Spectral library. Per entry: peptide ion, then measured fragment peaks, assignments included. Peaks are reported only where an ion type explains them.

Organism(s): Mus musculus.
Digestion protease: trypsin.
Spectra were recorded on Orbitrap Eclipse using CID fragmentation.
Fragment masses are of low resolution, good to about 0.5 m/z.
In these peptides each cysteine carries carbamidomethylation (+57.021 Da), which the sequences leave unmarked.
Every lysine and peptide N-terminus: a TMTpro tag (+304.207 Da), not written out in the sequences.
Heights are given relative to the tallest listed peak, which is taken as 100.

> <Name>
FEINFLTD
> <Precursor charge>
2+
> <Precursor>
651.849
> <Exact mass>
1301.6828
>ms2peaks
235.01, 18% [y2]; 348.26, 6% [y3]; 642.86, 100% [p-H2O²⁺]; 694.44, 4% [b3]; 808.48, 11% [b4];
955.53, 31% [b5]; 956.36, 2% [b5 13C]; 1068.62, 55% [b6]; 1069.51, 4% [b6 13C]
END
Match confidence: near certain, 99%